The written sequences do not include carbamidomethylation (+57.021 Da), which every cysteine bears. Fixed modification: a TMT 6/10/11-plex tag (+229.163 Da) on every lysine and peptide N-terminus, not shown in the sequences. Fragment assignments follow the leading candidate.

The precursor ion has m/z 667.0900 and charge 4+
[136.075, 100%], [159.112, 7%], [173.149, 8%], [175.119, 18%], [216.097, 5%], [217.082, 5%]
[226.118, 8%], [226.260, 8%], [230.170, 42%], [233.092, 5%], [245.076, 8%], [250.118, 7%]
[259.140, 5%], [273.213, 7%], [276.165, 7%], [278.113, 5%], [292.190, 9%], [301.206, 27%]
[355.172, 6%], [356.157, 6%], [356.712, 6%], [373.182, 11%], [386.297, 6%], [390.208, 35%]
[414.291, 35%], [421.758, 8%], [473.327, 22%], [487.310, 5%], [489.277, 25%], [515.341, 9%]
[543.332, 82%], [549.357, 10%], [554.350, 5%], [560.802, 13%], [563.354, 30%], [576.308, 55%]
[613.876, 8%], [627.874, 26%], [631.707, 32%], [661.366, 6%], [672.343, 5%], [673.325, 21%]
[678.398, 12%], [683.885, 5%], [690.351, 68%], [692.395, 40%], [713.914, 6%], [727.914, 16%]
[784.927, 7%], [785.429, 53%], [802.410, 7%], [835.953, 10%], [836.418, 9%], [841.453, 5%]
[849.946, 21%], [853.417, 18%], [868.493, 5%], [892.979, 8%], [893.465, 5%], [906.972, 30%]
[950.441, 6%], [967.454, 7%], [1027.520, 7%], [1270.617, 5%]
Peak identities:
  136.075 imm Y
  175.119 y1
  216.097 int. NT
  217.082 int. DE-CO
  226.118 int. PQ
  230.170 whole tag
  245.076 int. DE
  250.118 int. NY-CO
  259.140 y2-NH3
  273.213 a1
  276.165 y2
  278.113 int. NY
  301.206 b1
  373.182 y3-NH3
  386.297 a2
  390.208 y3
  414.291 b2
  487.310 int. KE
  489.277 y4
  515.341 a3
  543.332 b3
  554.350 b6-H2O++
  563.354 b6++
  576.308 y5
  627.874 b7++
  672.343 y6-H2O
  673.325 y6-NH3
  683.885 b8-NH3++
  690.351 y6
  692.395 b8++
  727.914 b9++
  785.429 b10++
  841.453 int. PQKEE
  849.946 b11++
  853.417 y7
  906.972 b12++
  967.454 y8
Match: AIEPQKEEADENYNSVNTR
Posterior probability: 99%
Mass error: -3.3 ppm
Intensity explained: 78%
Backbone bonds with an ion: 16 of 18
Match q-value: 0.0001
Protein match: Syntaxin-4 (STX4, Q12846)
Position in protein: 103-121
Protein's organism: Homo sapiens
Precursor neutral mass: 2664.331 Da
Order not shown by the fragments: P4-K6

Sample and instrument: Organism of origin: Homo sapiens. Conditions of this sample: strain: SaOS-2; material: osteosarcoma cells; tmt mix: MST4 overexpression and empty vector control, three replicates each. enzyme=trypsin. Recorded with HCD fragmentation (instrument: Orbitrap Fusion).